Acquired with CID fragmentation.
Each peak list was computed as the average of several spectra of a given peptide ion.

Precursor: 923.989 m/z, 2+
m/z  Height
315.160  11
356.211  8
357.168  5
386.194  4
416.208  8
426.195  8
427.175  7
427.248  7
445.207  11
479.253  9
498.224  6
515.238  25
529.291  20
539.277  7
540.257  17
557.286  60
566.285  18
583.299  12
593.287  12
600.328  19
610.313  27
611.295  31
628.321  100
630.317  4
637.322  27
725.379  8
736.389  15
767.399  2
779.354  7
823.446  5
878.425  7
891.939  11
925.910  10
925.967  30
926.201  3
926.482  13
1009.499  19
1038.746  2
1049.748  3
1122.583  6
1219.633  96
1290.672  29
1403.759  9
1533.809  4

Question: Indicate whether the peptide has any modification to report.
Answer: No.

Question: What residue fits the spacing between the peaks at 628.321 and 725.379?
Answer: Difference 97.058, in line with proline (P) (residue mass 97.053).

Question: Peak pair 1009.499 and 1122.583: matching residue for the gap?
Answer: The gap amounts to 113.084; the matching residue is leucine or isoleucine (L/I) at residue mass 113.084.

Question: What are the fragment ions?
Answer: 479.25 y4, 566.29 y5 +S, 637.32 y6 +A, 736.39 y7 +V, 1009.50 y9 +SW, 1122.58 y10 +I, 1219.63 y11 +P, 610.31 y11^2, 1290.67 y12 +A, 1403.76 y13 +L, 823.45 y15^2 +IE, 315.16 b3 +SNI, 557.29 b5 +EL, 628.32 b6 +A, 725.38 b7 +P, 426.20 b4-H2O, 427.18 b4-NH3, 539.28 b5-H2O, 540.26 b5-NH3, 611.30 b6-NH3, 529.29 a5, 600.33 a6, 356.21 internal IEL, 357.17 internal NIE, 427.25 internal IELA

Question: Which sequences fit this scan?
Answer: SNIELAPISWVASGFQK (confident, 99%)

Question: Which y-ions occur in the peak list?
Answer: y4, y5, y6, y7, y9, y10, y11, y12, y13 and y15.

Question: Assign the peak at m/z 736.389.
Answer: m/z 736.389 corresponds to y7, i.e. the last 7 residues (VASGFQK), charge 1+.